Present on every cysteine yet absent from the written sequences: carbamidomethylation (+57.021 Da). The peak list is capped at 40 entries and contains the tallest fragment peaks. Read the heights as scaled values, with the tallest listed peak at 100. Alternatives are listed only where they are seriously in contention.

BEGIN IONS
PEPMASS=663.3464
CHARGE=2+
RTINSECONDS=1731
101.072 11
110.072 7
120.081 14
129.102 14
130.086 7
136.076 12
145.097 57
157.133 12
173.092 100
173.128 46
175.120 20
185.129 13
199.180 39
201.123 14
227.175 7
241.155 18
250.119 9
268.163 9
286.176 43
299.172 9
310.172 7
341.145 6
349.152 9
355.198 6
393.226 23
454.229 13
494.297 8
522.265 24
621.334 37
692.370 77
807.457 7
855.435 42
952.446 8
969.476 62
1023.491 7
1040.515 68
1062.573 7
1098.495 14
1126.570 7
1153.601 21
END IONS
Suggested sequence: TALANYAVEFAR
Posterior probability: 99%
Mods: none
Molecular formula: C60H92N16O18
Error: +0.5 ppm
Matched intensity: 74%
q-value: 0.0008
Precursor neutral mass: 1324.678 Da
What each peak is:
y1 175.120
y3 393.226
y4 522.265
y5 621.334
y6 692.370
y7 855.435
y8 969.476
y9 1040.515
y10 1153.601
b2 173.092
b3 286.176
y8-NH3 952.446
y9-NH3 1023.491
b3-H2O 268.163
b5-NH3 454.229
a2 145.097
int. AL-CO 157.133
int. AL 185.129
int. LAN 299.172
int. ANY 349.152
F immonium 120.081
Y immonium 136.076

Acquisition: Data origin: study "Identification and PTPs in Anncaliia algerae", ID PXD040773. Origin (species): Anncaliia algerae. Conditions of this sample: material: purified polar tubes from germinated spores; extract: total extract: 2.5% SDS with 100 mM DTT. Protease used: trypsin. Instrument: Q Exactive HF; fragmentation: HCD.